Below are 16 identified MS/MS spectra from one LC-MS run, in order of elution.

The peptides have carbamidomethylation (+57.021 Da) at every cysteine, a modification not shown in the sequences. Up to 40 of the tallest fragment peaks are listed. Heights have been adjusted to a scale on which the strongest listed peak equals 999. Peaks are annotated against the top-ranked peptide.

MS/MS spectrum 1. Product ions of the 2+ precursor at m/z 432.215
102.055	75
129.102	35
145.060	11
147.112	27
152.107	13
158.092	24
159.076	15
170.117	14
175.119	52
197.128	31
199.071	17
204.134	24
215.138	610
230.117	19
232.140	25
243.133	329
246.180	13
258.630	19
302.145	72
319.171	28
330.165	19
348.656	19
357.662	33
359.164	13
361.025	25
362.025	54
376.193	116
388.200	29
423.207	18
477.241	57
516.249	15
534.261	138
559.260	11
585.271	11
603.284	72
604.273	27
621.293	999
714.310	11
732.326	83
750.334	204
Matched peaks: 175.119 [y1] | 232.140 [y2] | 319.171 [y3] | 376.193 [y4] | 477.241 [y5] | 534.261 [y6] | 621.293 [y7] | 750.334 [y8] | 243.133 [b2] | 330.165 [b3] | 158.092 [y1-NH3] | 302.145 [y3-NH3] | 359.164 [y4-NH3] | 230.117 [y5-H2O++] | 516.249 [y6-H2O] | 258.630 [y6-H2O++] | 603.284 [y7-H2O] | 604.273 [y7-NH3] | 732.326 [y8-H2O] | 215.138 [a2] | 423.207 [p-H2O++] | 145.060 [int. SG] | 159.076 [int. GT] | 102.055 [immonium E]
Possible peptides:
1. LESGTGSGR, 0.99
Theoretical neutral mass: 862.4145 Da; Backbone bonds with an ion: 8 of 8; Order not fixed by the main ion series: none

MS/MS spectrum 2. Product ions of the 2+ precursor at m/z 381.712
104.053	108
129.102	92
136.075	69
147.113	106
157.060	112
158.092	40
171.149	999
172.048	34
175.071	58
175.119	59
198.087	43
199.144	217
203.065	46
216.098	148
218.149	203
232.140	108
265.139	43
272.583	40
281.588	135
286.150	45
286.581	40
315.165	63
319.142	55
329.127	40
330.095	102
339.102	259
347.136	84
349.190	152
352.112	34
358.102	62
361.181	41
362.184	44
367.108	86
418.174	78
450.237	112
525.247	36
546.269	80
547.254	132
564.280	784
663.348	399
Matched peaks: 147.113 [y1] | 218.149 [y2] | 349.190 [y3] | 450.237 [y4] | 564.280 [y5] | 663.348 [y6] | 199.144 [b2] | 129.102 [y1-H2O] | 546.269 [y5-H2O] | 547.254 [y5-NH3] | 171.149 [a2] | 198.087 [int. NT-H2O] | 216.098 [int. NT] | 315.165 [int. VNT] | 329.127 [int. NTM-H2O] | 347.136 [int. NTM] | 418.174 [int. NTMA] | 104.053 [immonium M]
Possible peptides:
1. VVNTMAK, 0.99
Theoretical neutral mass: 761.4106 Da; Backbone bonds with an ion: 6 of 6; Protein match: ribose-5-phosphate isomerase (AXG93_4332s1150, A0A176W2D7); Taxon: Marchantia polymorpha; Order not fixed by the main ion series: none

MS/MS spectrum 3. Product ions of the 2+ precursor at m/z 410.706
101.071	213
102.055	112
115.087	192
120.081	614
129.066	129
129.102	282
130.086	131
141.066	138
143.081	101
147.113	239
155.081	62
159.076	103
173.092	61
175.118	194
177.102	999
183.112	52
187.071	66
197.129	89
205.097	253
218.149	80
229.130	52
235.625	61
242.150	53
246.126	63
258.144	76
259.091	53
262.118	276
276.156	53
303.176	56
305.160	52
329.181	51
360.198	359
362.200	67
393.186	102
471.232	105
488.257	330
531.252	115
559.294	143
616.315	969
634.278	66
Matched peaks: 175.118 [y1] | 303.176 [y3] | 360.198 [y4] | 488.257 [y5] | 559.294 [y6] | 616.315 [y7] | 205.097 [b2] | 262.118 [b3] | 229.130 [y2-NH3] | 471.232 [y5-NH3] | 177.102 [a2] | 129.066 [int. GA] | 101.071 [immonium Q] | 120.081 [immonium F]
Possible peptides:
1. GFGAQGGAR, 0.99
Theoretical neutral mass: 819.3987 Da; Backbone bonds with an ion: 6 of 8; Order not fixed by the main ion series: G1-F2, G7-A8

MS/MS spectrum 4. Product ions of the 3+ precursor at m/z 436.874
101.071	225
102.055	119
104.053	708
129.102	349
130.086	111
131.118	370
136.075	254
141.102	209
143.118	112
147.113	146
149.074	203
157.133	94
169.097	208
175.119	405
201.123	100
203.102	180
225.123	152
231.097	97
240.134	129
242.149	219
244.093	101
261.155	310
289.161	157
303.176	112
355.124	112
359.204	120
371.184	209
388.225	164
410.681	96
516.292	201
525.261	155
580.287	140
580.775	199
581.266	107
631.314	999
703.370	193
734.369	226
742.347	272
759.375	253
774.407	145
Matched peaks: 147.113 [y1] | 261.155 [y2] | 734.369 [y6] | 525.261 [y9++] | 129.102 [y1-H2O] | 130.086 [y1-NH3] | 580.287 [y10-H2O++] | 580.775 [y10-NH3++] | 101.071 [immonium Q] | 102.055 [immonium E] | 104.053 [immonium M]
Possible peptides:
1. MQSDITEKDNK, 0.90
Theoretical neutral mass: 1307.6027 Da; Backbone bonds with an ion: 4 of 10; Protein match: Uncharacterized protein (AXG93_903s1110, A0A176VZB9); Taxon: Marchantia polymorpha; Order not fixed by the main ion series: M1-Q2, S3-I5, T6-D9

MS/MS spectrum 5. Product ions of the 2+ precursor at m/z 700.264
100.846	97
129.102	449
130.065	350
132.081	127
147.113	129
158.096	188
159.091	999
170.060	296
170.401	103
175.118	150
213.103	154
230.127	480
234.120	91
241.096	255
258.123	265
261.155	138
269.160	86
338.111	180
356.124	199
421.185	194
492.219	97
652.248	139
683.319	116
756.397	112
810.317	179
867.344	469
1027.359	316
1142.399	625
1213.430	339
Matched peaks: 147.113 [y1] | 261.155 [y2] | 421.185 [y3] | 492.219 [y4] | 652.248 [y5] | 810.317 [y7] | 867.344 [y8] | 1027.359 [y9] | 1142.399 [y10] | 1213.430 [y11] | 258.123 [b2] | 129.102 [y1-H2O] | 230.127 [a2] | 159.091 [immonium W]
Possible peptides:
1. WADCGGTCACNK, 0.99
Theoretical neutral mass: 1398.5115 Da; Backbone bonds with an ion: 10 of 11; Order not fixed by the main ion series: G6-T7

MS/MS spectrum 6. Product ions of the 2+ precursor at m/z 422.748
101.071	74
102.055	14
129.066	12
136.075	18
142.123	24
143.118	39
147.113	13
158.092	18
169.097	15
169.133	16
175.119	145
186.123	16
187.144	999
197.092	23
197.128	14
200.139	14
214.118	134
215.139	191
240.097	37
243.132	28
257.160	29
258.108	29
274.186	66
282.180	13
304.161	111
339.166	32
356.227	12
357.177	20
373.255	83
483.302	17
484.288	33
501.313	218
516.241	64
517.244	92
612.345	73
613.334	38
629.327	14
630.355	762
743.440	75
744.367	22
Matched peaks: 175.119 [y1] | 274.186 [y2] | 373.255 [y3] | 501.313 [y4] | 630.355 [y5] | 743.440 [y6] | 215.139 [b2] | 158.092 [y1-NH3] | 257.160 [y2-NH3] | 356.227 [y3-NH3] | 483.302 [y4-H2O] | 484.288 [y4-NH3] | 612.345 [y5-H2O] | 613.334 [y5-NH3] | 197.128 [b2-H2O] | 187.144 [a2] | 240.097 [int. EQ-H2O] | 243.132 [int. LE] | 258.108 [int. EQ] | 339.166 [int. EQV-H2O] | 357.177 [int. EQV] | 101.071 [immonium Q] | 102.055 [immonium E]
Possible peptides:
1. TLEQVVR, 0.99
Theoretical neutral mass: 843.4814 Da; Backbone bonds with an ion: 6 of 6; Protein match: Light-independent protochlorophyllide reductase subunit B (chlB, P26238); Taxon: Marchantia polymorpha; Order not fixed by the main ion series: none

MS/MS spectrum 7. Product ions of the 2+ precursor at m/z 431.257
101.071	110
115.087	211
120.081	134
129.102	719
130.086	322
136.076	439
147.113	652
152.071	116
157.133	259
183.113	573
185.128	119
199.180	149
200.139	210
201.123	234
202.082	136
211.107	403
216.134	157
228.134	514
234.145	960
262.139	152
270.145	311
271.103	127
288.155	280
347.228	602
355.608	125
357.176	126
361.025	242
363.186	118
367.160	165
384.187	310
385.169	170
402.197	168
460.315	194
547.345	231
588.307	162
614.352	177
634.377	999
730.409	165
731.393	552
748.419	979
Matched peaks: 147.113 [y1] | 234.145 [y2] | 347.228 [y3] | 460.315 [y4] | 547.345 [y5] | 634.377 [y6] | 748.419 [y7] | 228.134 [b2] | 402.197 [b4] | 129.102 [y1-H2O] | 130.086 [y1-NH3] | 216.134 [y2-H2O] | 730.409 [y7-H2O] | 731.393 [y7-NH3] | 211.107 [b2-NH3] | 384.187 [b4-H2O] | 385.169 [b4-NH3] | 200.139 [a2] | 183.113 [int. SI-H2O] | 201.123 [int. SI] | 202.082 [int. NS] | 270.145 [int. SSI-H2O] | 288.155 [int. SSI]
Possible peptides:
1. LNSSIISK, 0.99
Theoretical neutral mass: 860.4967 Da; Backbone bonds with an ion: 7 of 7; Protein match: Uncharacterized protein (AXG93_4193s1450, A0A176W3Z4); Taxon: Marchantia polymorpha; Order not fixed by the main ion series: none

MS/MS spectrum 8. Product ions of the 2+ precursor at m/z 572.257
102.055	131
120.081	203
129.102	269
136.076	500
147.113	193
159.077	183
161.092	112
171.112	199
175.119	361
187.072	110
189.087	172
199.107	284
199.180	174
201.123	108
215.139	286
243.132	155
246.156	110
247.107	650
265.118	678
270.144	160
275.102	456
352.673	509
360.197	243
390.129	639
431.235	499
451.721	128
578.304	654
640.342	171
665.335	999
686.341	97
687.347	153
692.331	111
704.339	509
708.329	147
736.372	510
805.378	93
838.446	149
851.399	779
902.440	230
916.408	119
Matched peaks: 175.119 [y1] | 246.156 [y2] | 360.197 [y3] | 431.235 [y4] | 578.304 [y5] | 665.335 [y6] | 736.372 [y7] | 851.399 [y8] | 275.102 [b2-H2O] | 390.129 [b3-H2O] | 102.055 [a1] | 265.118 [a2] | 159.077 [int. AS] | 187.072 [int. DA] | 120.081 [immonium F] | 136.076 [immonium Y]
Possible peptides:
1. EYDASFANAR, 0.99
Theoretical neutral mass: 1142.4993 Da; Backbone bonds with an ion: 8 of 9; Order not fixed by the main ion series: E1-Y2

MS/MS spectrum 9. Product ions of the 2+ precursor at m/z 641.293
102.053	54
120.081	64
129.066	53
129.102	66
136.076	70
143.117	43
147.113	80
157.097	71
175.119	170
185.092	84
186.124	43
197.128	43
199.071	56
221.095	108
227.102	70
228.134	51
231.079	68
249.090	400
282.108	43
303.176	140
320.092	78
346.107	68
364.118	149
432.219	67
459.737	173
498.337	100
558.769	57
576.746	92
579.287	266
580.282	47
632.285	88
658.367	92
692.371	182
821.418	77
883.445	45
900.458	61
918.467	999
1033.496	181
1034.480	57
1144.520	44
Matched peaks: 175.119 [y1] | 303.176 [y2] | 432.219 [y3] | 579.287 [y4] | 692.371 [y5] | 821.418 [y6] | 918.467 [y7] | 459.737 [y7++] | 1033.496 [y8] | 249.090 [b2] | 364.118 [b3] | 900.458 [y7-H2O] | 558.769 [y9-H2O++] | 185.092 [b2-CH4SO] | 231.079 [b2-H2O] | 346.107 [b3-H2O] | 221.095 [a2] | 632.285 [p-H2O++] | 227.102 [int. PE] | 120.081 [immonium F]
Possible peptides:
1. M(ox)TDPEIFEQR, 0.99
Theoretical neutral mass: 1280.5707 Da; Backbone bonds with an ion: 8 of 9; Protein match: 5-oxoprolinase (AXG93_4666s1210, A0A176W262); Taxon: Marchantia polymorpha; Order not fixed by the main ion series: M1-T2

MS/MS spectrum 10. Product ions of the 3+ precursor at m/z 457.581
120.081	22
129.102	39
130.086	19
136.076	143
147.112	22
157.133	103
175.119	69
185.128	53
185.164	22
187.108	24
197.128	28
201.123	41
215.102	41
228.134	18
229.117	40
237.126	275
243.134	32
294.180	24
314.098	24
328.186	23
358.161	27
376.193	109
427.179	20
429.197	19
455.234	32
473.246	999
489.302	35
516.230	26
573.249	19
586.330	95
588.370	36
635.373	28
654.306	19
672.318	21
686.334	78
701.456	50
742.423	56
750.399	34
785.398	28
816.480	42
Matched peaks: 175.119 [y1] | 376.193 [y3] | 473.246 [y4] | 237.126 [y4++] | 586.330 [y5] | 742.423 [y7] | 185.128 [b2] | 429.197 [b4] | 516.230 [b5] | 686.334 [b7] | 785.398 [b8] | 455.234 [y4-H2O] | 157.133 [a2] | 201.123 [int. SL] | 243.134 [int. LE] | 358.161 [int. LED]
Possible peptides:
1. ALEDSLGVIPSNR, 0.99
Theoretical neutral mass: 1369.7201 Da; Backbone bonds with an ion: 9 of 12; Protein match: glucan 1,3-beta-glucosidase (MARPO_0075s0023, A0A2R6WM16); Taxon: Marchantia polymorpha; Order not fixed by the main ion series: A1-L2, E3-D4, S11-N12
Likely also present: VDLVAALSK, 2+, precursor 458.28. Ions: 147.112 [y1] | 215.102 [b2] | 328.186 [b3] | 489.302 [y5] | 588.370 [y6] | 701.456 [y7] | 816.480 [y8]

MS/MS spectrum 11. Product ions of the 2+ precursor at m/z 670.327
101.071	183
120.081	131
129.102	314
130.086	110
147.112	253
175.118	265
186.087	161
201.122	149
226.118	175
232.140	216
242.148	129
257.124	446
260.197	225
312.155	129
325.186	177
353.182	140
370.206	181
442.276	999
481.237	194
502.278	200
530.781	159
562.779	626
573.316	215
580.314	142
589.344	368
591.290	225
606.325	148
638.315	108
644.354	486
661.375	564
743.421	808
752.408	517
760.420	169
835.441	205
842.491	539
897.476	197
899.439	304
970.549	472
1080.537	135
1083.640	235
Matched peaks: 175.118 [y1] | 232.140 [y2] | 442.276 [y4] | 589.344 [y5] | 752.408 [y6] | 899.439 [y7] | 562.779 [y9++] | 591.290 [y10++] | 835.441 [y7-CH4SO] | 530.781 [y9-CH4SO++] | 101.071 [immonium Q] | 120.081 [immonium F]
Possible peptides:
1. TGGPQM(ox)YFPLGR, 0.99
Theoretical neutral mass: 1338.6391 Da; Backbone bonds with an ion: 8 of 11; Protein match: Peroxidase (AXG93_2956s1350, A0A176WD29); Taxon: Marchantia polymorpha; Order not fixed by the main ion series: T1-G2, P4-Q5, P9-L10
Likely also present: QGALQVVAAPMVR, 2+, precursor 670.38. Ions: 186.087 [b2] | 257.124 [b3] | 370.206 [b4] | 502.278 [y4] | 573.316 [y5] | 644.354 [y6] | 743.421 [y7] | 842.491 [y8] | 970.549 [y9]

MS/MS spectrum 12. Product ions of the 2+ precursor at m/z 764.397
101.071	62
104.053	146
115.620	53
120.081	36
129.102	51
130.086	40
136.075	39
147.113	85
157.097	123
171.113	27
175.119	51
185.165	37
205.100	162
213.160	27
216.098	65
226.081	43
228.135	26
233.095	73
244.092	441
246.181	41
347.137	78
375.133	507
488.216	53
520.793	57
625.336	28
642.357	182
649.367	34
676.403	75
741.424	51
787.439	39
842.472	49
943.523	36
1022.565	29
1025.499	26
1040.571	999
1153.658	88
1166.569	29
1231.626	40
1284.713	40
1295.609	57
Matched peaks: 175.119 [y1] | 642.357 [y5] | 741.424 [y6] | 842.472 [y7] | 943.523 [y8] | 1040.571 [y9] | 520.793 [y9++] | 1153.658 [y10] | 244.092 [b2] | 375.133 [b3] | 488.216 [b4] | 625.336 [y5-NH3] | 1022.565 [y9-H2O] | 226.081 [b2-H2O] | 216.098 [a2] | 347.137 [a3] | 101.071 [immonium Q] | 104.053 [immonium M]
Possible peptides:
1. NEMLPTTVPEIQR, 0.99
Theoretical neutral mass: 1526.7763 Da; Backbone bonds with an ion: 8 of 12; Protein match: RNA helicase (AXG93_731s1040, A0A176VQJ0); Taxon: Marchantia polymorpha; Order not fixed by the main ion series: N1-E2, P9-Q12

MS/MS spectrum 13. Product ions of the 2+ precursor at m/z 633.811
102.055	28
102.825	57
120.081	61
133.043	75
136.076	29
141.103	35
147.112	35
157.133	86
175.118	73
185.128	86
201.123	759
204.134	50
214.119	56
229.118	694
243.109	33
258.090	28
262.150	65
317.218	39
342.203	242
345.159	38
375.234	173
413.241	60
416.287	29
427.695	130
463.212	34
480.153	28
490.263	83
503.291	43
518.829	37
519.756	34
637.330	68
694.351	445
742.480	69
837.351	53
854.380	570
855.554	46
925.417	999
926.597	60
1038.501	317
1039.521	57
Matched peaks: 175.118 [y1] | 262.150 [y2] | 375.234 [y3] | 490.263 [y4] | 637.330 [y5] | 694.351 [y6] | 854.380 [y7] | 427.695 [y7++] | 925.417 [y8] | 463.212 [y8++] | 1038.501 [y9] | 519.756 [y9++] | 229.118 [b2] | 342.203 [b3] | 413.241 [b4] | 837.351 [y7-NH3] | 201.123 [a2] | 157.133 [int. IA-CO] | 185.128 [int. IA] | 345.159 [int. IAC] | 480.153 [int. CGFD] | 120.081 [immonium F] | 133.043 [immonium C(cam)]
Possible peptides:
1. DIIACGFDISR, 0.99
Theoretical neutral mass: 1265.6074 Da; Backbone bonds with an ion: 9 of 10; Protein match: Tryptophan--tRNA ligase, cytoplasmic (AXG93_333s1200, A0A176VRN9); Taxon: Marchantia polymorpha; Order not fixed by the main ion series: D1-I2

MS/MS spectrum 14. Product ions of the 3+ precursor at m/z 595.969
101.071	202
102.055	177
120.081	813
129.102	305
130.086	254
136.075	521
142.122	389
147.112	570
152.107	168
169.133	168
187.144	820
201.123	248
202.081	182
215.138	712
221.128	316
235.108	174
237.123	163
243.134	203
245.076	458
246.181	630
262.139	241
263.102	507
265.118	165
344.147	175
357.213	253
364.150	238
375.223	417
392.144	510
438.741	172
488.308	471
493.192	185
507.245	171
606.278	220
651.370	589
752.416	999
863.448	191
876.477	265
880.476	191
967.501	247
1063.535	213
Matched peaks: 147.112 [y1] | 246.181 [y2] | 375.223 [y3] | 488.308 [y4] | 651.370 [y5] | 752.416 [y6] | 880.476 [y7] | 967.501 [y8] | 215.138 [b2] | 606.278 [b5] | 129.102 [y1-H2O] | 130.086 [y1-NH3] | 357.213 [y3-H2O] | 863.448 [y7-NH3] | 1063.535 [y9-H2O] | 187.144 [a2] | 202.081 [int. NS] | 235.108 [int. FD-CO] | 237.123 [int. TY-CO] | 243.134 [int. LE] | 245.076 [int. DE] | 263.102 [int. FD] | 265.118 [int. TY] | 344.147 [int. DEV] | 364.150 [int. TFD] | 392.144 [int. FDE] | 493.192 [int. TFDE] | 507.245 [int. TYLE] | 101.071 [immonium Q] | 102.055 [immonium E] | 120.081 [immonium F] | 136.075 [immonium Y]
Possible peptides:
1. LTFDEVNSQTYLEVK, 0.99
Theoretical neutral mass: 1784.8832 Da; Backbone bonds with an ion: 10 of 14; Protein match: 33 kDa subunit of oxygen evolving system of photosystem II (AXG93_4295s1910, A0A176WD99); Taxon: Marchantia polymorpha; Order not fixed by the main ion series: L1-T2, F3-E5, V6-N7

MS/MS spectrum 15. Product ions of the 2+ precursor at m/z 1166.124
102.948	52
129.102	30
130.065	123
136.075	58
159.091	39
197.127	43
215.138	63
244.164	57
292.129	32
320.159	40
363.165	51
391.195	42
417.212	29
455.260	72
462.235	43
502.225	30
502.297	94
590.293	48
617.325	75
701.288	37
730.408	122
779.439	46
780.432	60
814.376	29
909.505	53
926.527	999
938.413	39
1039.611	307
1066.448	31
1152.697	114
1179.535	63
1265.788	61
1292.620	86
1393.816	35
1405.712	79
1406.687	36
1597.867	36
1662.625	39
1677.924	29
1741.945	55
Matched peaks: 502.297 [y4] | 617.325 [y5] | 730.408 [y6] | 926.527 [y8] | 1039.611 [y9] | 1152.697 [y10] | 1265.788 [y11] | 1393.816 [y12] | 1597.867 [y14] | 1741.945 [y16] | 320.159 [b3] | 391.195 [b4] | 462.235 [b5] | 590.293 [b6] | 938.413 [b10] | 1066.448 [b11] | 1179.535 [b12] | 1292.620 [b13] | 1405.712 [b14] | 909.505 [y8-NH3] | 129.102 [a2] | 197.127 [int. PV] | 292.129 [int. GYA] | 363.165 [int. GYAA] | 136.075 [immonium Y]
Possible peptides:
1. VGYAAQGSGM(ox)QLIIPVLDNQLK, 0.99
Theoretical neutral mass: 2330.2304 Da; Backbone bonds with an ion: 13 of 21; Protein match: Proteasome subunit beta (AXG93_154s1130, A0A176VI70); Taxon: Marchantia polymorpha; Order not fixed by the main ion series: V1-Y3, G7-S8, G9-M10, P15-V16, N19-K22

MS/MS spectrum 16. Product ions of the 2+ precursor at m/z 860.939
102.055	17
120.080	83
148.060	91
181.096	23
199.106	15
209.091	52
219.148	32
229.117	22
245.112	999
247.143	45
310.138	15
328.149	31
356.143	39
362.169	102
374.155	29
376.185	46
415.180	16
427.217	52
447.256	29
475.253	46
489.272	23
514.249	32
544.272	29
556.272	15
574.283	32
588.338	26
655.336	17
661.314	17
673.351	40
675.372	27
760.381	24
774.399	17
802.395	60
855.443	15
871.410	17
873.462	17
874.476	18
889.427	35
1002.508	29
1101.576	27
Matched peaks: 148.060 [y1] | 245.112 [y2] | 374.155 [y3] | 247.143 [b2] | 362.169 [b3] | 475.253 [b4] | 588.338 [b5] | 675.372 [b6] | 873.462 [b8] | 1002.508 [b9] | 1101.576 [b10] | 356.143 [y3-H2O] | 219.148 [a2] | 447.256 [a4] | 181.096 [int. PT-H2O] | 199.106 [int. PT] | 229.117 [int. DI] | 310.138 [int. PTE-H2O] | 328.149 [int. PTE] | 376.185 [int. FDI] | 415.180 [int. SPTE] | 427.217 [int. PTEV] | 489.272 [int. FDIL] | 574.283 [int. PTEVF] | 673.351 [int. PTEVFV] | 102.055 [immonium E] | 120.080 [immonium F]
Possible peptides:
1. VFDILSPTEVFVEPE, 0.99
Theoretical neutral mass: 1719.8607 Da; Backbone bonds with an ion: 11 of 14; Protein match: Trafficking protein particle complex subunit 13 (MARPO_0122s0006, A0A2R6W9P0); Taxon: Marchantia polymorpha; Order not fixed by the main ion series: V1-F2, P7-T8, F11-V12

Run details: The sample was taken from Marchantia polymorpha. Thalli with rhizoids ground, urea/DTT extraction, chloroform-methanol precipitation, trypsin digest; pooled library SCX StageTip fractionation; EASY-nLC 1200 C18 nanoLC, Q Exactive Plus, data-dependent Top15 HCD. The sample: run type: fraction series; material: thallus with rhizoids; pooled conditions: Tak-1, Tak-2, Mpfer-1, Mpmri-1; extract: strong cation exchange fractionation; fraction: SCX fraction 5. Digestion was done with trypsin. Peptides were fragmented with HCD and the spectra were recorded on Q Exactive Plus.